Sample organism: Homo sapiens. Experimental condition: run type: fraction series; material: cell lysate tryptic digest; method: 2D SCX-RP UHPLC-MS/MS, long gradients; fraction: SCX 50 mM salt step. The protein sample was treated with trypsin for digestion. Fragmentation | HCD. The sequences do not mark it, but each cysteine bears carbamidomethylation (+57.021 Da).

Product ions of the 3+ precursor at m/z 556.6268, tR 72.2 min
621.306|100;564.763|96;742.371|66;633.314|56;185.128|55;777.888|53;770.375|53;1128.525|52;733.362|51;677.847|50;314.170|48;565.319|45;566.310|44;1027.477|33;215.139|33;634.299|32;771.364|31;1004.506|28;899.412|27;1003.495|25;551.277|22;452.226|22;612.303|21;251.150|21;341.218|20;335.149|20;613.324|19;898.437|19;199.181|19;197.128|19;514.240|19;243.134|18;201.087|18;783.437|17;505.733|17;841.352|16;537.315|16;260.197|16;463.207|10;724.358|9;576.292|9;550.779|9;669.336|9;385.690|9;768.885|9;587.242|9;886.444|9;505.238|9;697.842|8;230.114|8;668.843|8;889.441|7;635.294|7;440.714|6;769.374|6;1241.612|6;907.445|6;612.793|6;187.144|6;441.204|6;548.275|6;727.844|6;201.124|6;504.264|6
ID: LAELLTQ(deam)QHGLQCR, possible; alternatively LAELLTQQ(deam)HGLQCR, possible
Protein match: Nucleolar protein 6 (NOL6, Q9H6R4) | Residues: 765-778 | Observed mass: 1666.859 Da
Peak assignments (best match): b2 at 185.128, int. LT-28 at 187.144, int. LT-18 at 197.128, int. AE at 201.087, int. LT at 215.139, int. EL at 243.134, b3 at 314.170, y2 at 335.149, y6(2+) at 385.690, y7-17(2+) at 441.204, y3 at 463.207, y8-17(2+) at 505.733, y8(2+) at 514.240, y9(2+) at 564.763, y4 at 576.292, y10-18(2+) at 612.303, y10-17(2+) at 612.793, y10(2+) at 621.306, y5 at 633.314, y11-18(2+) at 668.843, y11-17(2+) at 669.336, y11(2+) at 677.847, y12-18(2+) at 733.362, y12(2+) at 742.371, y13-18(2+) at 768.885, y13-17(2+) at 769.374, y6 at 770.375, y13(2+) at 777.888, y7 at 898.437, y8 at 1027.477, y9 at 1128.525, y10 at 1241.612